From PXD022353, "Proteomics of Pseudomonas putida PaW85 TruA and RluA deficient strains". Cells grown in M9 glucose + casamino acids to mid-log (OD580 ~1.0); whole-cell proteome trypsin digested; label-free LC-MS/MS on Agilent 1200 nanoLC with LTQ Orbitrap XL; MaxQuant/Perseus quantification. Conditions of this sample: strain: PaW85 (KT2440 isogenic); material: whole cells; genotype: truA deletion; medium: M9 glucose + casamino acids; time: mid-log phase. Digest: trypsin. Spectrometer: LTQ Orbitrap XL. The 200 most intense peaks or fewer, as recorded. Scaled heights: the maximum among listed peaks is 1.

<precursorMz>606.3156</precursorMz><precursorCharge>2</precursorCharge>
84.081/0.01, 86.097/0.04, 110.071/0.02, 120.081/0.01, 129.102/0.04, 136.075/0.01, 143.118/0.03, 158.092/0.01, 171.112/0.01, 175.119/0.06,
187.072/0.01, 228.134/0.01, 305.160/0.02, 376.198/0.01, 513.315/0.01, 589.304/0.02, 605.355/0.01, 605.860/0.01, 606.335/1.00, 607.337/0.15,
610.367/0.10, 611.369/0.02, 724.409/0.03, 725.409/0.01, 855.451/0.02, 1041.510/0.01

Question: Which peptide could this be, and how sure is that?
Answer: GLGEMNPPQLR [very high, 99%]

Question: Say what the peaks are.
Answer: 86.10 -> L/I immonium, 143.12 -> a2, 158.09 -> y1-NH3, 171.11 -> b2, 175.12 -> y1, 187.07 -> int GE, 228.13 -> b3, 513.32 -> y4, 610.37 -> y5, 611.37 -> y5 M+1, 724.41 -> y6, 725.41 -> y6 M+1, 855.45 -> y7, 1041.51 -> y9

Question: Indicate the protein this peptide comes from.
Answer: DNA topoisomerase 4 subunit B (parE, Q88DB2), residues 571 to 581.